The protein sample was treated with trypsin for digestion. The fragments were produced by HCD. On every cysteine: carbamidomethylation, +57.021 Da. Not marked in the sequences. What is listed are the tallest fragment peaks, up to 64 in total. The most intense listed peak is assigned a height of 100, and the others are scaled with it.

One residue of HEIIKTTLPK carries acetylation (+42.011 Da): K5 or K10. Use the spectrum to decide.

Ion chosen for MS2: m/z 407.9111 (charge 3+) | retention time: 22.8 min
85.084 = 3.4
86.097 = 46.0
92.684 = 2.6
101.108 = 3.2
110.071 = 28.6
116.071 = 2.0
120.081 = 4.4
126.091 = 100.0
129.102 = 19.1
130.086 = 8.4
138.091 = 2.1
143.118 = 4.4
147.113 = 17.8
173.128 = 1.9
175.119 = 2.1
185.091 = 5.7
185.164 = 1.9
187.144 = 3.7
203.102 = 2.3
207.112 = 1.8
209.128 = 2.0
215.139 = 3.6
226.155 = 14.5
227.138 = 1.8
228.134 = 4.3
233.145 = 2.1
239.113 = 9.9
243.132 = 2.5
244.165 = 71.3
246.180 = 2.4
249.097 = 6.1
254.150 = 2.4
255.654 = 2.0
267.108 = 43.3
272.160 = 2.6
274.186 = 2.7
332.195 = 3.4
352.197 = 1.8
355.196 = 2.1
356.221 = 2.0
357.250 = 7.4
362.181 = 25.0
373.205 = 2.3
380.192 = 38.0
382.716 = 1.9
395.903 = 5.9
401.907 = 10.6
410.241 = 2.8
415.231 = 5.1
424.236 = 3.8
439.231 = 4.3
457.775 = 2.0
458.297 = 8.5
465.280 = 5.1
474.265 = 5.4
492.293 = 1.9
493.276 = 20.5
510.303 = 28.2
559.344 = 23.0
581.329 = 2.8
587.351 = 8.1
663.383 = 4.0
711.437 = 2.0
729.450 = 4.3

The signal assigned to y1+ at 147.113, y2+ at 244.165 and y5+ at 559.344 is compatible with K5 and not with K10. The modification lies on K5, hence HEIIK[+42.0106]TTLPK.

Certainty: probable, 90%
Labelled peaks: y1+ at 147.113; y2+ at 244.165; y3+ at 357.250; y4+ at 458.297; y5+ at 559.344; y6+ at 729.450; b2+ at 267.108; b3+ at 380.192; b4+ at 493.276; b5+ at 663.383; b5++ at 332.195; b6++ at 382.716; y1-H2O+ at 129.102; y1-NH3+ at 130.086; y2-H2O+ at 226.155; y2-NH3+ at 227.138; y6-H2O+ at 711.437; y6-H2O++ at 356.221; b2-H2O+ at 249.097; b3-H2O+ at 362.181; b7-H2O++ at 424.236; a2+ at 239.113; a3+ at 352.197; a4+ at 465.280; precursor-H2O+++ at 401.907; int. TT-H2O at 185.091; int. TL-CO at 187.144; int. TT at 203.102; int. TL at 215.139; int. EI at 243.132; int. K[+42.0106]T-H2O at 254.150; int. K[+42.0106]T at 272.160; int. K[+42.0106]TT-H2O at 355.196; int. K[+42.0106]TT at 373.205; imm(L/I) at 86.097; imm(K) at 101.108; imm(H) at 110.071; imm(K(ac)-NH3) at 126.091; imm(K(ac)) at 143.118